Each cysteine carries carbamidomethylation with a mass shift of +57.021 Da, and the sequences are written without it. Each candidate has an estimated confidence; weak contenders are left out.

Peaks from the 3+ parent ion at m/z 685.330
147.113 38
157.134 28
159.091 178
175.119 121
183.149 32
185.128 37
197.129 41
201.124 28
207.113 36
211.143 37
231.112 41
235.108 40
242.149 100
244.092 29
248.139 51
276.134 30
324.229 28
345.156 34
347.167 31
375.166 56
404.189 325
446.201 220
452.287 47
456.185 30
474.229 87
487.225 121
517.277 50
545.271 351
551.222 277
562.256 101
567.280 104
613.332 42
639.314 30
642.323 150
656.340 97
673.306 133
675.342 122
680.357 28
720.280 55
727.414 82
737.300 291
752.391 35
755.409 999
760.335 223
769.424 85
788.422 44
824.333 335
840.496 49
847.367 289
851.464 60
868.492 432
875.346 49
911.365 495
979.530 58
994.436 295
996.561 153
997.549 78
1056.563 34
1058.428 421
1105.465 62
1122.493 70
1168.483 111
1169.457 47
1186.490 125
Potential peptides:
#1 VPYNAPLIQFSSWM[+15.9949]GGDR	confident
PTMs: oxidation on M14 | Calculated mass: 2052.9727 Da | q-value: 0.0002 | Measured neutral mass: 2052.968 Da | Stretches of unproven order: V1-P2, Y3-N4, G16-D17
Annotation: 159.091 [imm W] | 175.119 [y1] | 183.149 [int(PL-CO)] | 197.129 [b2] | 207.113 [int(FS-CO)] | 211.143 [int(PL)] | 235.108 [int(FS)] | 242.149 [int(IQ)] | 248.139 [int(QF-CO)] | 276.134 [int(QF)] | 324.229 [int(PLI)] | 347.167 [y3] | 375.166 [int(PYN)] | 404.189 [y4] | 446.201 [int(PYNA)] | 452.287 [int(PLIQ)] | 456.185 [y8 2+] | 474.229 [b4] | 487.225 [y5-CH4SO] | 517.277 [a5] | 545.271 [b5] | 551.222 [y5] | 642.323 [b6] | 656.340 [int(PYNAPL)] | 673.306 [y6-CH4SO] | 720.280 [y6-NH3] | 727.414 [a7] | 737.300 [y6] | 755.409 [b7] | 760.335 [y7-CH4SO] | 824.333 [y7] | 840.496 [a8] | 847.367 [y8-CH4SO] | 851.464 [b8-NH3] | 868.492 [b8] | 911.365 [y8] | 979.530 [b9-NH3] | 994.436 [y9-CH4SO] | 996.561 [b9] | 1058.428 [y9] | 1122.493 [y10-CH4SO] | 1168.483 [y10-H2O] | 1169.457 [y10-NH3] | 1186.490 [y10]

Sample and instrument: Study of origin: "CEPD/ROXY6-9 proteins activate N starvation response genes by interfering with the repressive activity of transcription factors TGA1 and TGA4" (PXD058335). The sample under study is from Arabidopsis thaliana. Sample conditions: strain: Col-0; material: root; treatment: biotin 150 µM, 1 h; extract: streptavidin pull-down of biotinylated proteins. Proteins were proteolysed with trypsin. Instrument for these spectra: Q Exactive HF. Fragment peaks have been charge-reduced to 1+ wherever their charge could be determined.